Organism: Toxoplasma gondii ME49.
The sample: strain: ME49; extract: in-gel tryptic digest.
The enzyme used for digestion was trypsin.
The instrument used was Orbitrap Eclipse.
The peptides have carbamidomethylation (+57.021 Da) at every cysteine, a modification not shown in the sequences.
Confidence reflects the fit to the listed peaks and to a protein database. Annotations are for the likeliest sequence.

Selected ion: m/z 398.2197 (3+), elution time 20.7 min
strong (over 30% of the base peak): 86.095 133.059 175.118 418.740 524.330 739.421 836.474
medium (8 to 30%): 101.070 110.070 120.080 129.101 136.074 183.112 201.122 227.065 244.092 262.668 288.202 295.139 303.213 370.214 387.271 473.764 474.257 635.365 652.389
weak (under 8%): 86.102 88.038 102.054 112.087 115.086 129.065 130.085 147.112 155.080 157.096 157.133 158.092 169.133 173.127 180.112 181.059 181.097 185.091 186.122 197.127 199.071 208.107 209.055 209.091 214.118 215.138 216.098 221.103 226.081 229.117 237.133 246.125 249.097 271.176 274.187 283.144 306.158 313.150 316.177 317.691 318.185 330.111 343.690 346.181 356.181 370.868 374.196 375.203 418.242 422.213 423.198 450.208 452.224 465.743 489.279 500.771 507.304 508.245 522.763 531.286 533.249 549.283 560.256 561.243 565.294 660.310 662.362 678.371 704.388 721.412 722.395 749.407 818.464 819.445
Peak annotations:
mz,ion
175.118,y1 +R
288.202,y2 +L
387.271,y3 +V
524.330,y4 +H
262.668,y4^2
652.389,y5 +Q
739.421,y6 +S
370.214,y6^2
836.474,y7 +P
418.740,y7^2
229.117,b2 +ID
158.092,y1-NH3
271.176,y2-NH3
507.304,y4-NH3
635.365,y5-NH3
318.185,y5-NH3^2
721.412,y6-H2O
722.395,y6-NH3
818.464,y7-H2O
819.445,y7-NH3
473.764,y8-H2O^2
474.257,y8-NH3^2
201.122,a2
157.096,internal-PS-CO
185.091,internal-PS
216.098,internal-SQ
237.133,internal-HV
244.092,internal-DQ
295.139,internal-QPS-H2O
313.150,internal-QPS
450.208,internal-PSQH
452.224,internal-SQHV
662.362,internal-PSQHVL
86.095,L/I immonium
88.038,D immonium
101.070,Q immonium
110.070,H immonium
112.087,R-NH3 immonium
Top candidate: IDQPSQHVLR
Match confidence: 99%
Runners-up: nothing close
PTMs: none; Observed mass: 1191.637 Da; Residues whose order the peaks leave open: I1-D2